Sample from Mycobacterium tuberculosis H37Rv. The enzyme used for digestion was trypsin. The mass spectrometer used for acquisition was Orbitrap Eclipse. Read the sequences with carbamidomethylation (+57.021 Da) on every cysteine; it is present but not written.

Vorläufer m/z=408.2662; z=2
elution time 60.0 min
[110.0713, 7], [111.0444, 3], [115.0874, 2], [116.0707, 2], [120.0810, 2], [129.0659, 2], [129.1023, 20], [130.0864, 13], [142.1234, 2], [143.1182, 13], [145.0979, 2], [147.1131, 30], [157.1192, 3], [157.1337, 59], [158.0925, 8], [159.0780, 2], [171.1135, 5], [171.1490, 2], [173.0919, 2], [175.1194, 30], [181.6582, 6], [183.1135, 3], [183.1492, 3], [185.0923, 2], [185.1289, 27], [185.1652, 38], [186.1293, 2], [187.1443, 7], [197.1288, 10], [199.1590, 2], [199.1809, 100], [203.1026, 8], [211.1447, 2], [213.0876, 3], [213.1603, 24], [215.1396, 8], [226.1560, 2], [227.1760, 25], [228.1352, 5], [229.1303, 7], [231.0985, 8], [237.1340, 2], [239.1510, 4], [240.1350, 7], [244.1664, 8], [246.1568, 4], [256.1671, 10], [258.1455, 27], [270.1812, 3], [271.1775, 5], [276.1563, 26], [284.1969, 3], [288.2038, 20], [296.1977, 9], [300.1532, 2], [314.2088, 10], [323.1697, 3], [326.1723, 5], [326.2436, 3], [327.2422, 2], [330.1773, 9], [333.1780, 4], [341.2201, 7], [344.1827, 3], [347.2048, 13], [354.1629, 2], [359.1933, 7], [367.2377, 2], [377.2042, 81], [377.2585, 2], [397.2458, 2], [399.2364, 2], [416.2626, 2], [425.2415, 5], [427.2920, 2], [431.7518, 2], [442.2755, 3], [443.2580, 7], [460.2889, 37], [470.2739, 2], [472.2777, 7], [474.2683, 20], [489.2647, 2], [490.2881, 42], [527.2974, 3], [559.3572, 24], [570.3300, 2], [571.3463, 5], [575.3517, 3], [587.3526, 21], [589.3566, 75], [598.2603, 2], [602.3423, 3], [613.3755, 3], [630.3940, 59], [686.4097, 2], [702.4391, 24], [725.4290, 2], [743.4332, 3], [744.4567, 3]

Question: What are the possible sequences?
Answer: {"LLVITEK": "99%"}

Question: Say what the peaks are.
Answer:
- y1 +K, 147.11
- y2 +E, 276.16
- y3 +T, 377.20
- y4 +I, 490.29
- y5 +V, 589.36
- y6 +L, 702.44
- b2 +LL, 227.18
- b3 +V, 326.24
- y1-H2O, 129.10
- y1-NH3, 130.09
- y2-H2O, 258.15
- y3-H2O, 359.19
- y4-H2O, 472.28
- y4-NH3 2+, 237.13
- y5-H2O, 571.35
- a2, 199.18
- int LV-CO, 185.17
- int IT-CO, 187.14
- int IT-H2O, 197.13
- int TE-CO, 203.10
- int TE-H2O, 213.09
- int LV, 213.16
- int IT, 215.14
- int TE, 231.10
- int VIT-H2O, 296.20
- int VIT, 314.21
- int ITE-H2O, 326.17
- int ITE, 344.18
- int LVIT, 427.29
Probably mixed in: ALAVLTAR [z=2] - y1 175.12, b2 185.13, y2 246.16, b3 256.17, y3 347.20, y4 460.29, y5 559.36, y6 630.39